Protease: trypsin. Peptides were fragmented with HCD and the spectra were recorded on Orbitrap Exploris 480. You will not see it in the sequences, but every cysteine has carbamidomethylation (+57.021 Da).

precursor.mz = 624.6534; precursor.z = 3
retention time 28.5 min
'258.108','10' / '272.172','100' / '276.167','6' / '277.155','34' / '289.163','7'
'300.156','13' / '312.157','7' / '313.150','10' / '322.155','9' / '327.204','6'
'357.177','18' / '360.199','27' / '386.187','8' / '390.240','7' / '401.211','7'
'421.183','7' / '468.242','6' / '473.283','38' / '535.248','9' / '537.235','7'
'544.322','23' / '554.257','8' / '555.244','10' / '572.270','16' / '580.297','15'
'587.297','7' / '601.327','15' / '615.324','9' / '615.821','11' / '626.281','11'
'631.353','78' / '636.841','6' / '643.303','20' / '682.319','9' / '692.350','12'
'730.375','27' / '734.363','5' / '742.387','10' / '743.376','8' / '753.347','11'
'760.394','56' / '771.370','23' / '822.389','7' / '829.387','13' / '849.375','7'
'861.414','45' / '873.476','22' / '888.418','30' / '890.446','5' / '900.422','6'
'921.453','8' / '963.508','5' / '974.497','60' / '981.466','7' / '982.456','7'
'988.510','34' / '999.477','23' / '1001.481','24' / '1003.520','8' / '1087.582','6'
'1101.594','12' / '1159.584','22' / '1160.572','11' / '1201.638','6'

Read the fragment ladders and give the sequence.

The neutral mass calculated from the precursor m/z 624.6534 and charge 3+ is 1870.938 Da.

y fragments, read from the C-terminus, starting with one water and one proton (19.018):
y2 289.163: +270.145 = possibly N + R
y3 360.199: +71.036 = A
y4 473.283: +113.084 = L/I
y5 544.322: +71.039 = A
y6 631.353: +87.031 = S
y7 760.394: +129.041 = E
y8 873.476: +113.082 = L/I
y9 988.510: +115.034 = D
y10 1101.594: +113.084 = L/I
Gap from the last y ion to MH+: 770.35 = an unresolved gap

b ions in order from the N-terminus, measured from a proton (1.007):
b2 258.108: +257.101 = possibly A + W, or C(+57.02) + P, or E + Q
b3 357.177: +99.069 = V
b5 572.270: +215.093 = possibly N + T, or Q + S
b6 643.303: +71.033 = A
b7 771.370: +128.067 = Q
b9 999.477: +228.107 = possibly D + L/I, or E + V, or M + P

That gives <257.101>V<215.093>AQLDLESALA<270.145>; these steps do not settle the rest. Mass does not tell L from I, so L stands for either.

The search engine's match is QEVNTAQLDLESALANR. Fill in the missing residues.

- QE: calculated 257.101, observed 257.101
- NT: calculated 215.091, observed 215.093
- NR: calculated 270.144, observed 270.145
Calculated mass 1870.938 Da; observed 1870.938 Da.

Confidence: secure
Peak assignments: 289.163 is y(2) +NR, 360.199 is y(3) +A, 473.283 is y(4) +L, 544.322 is y(5) +A, 631.353 is y(6) +S, 760.394 is y(7) +E, 873.476 is y(8) +L, 988.510 is y(9) +D, 1101.594 is y(10) +L, 615.324 is y(11)²⁺ +Q, 258.108 is b(2) +QE, 357.177 is b(3) +V, 572.270 is b(5) +NT, 643.303 is b(6) +A, 771.370 is b(7) +Q, 999.477 is b(9) +LD, 742.387 is y(7)-H2O, 743.376 is y(7)-NH3, 554.257 is b(5)-H2O, 555.244 is b(5)-NH3, 626.281 is b(6)-NH3, 753.347 is b(7)-H2O, 981.466 is b(9)-H2O, 982.456 is b(9)-NH3, 615.821 is y(11)²⁺+i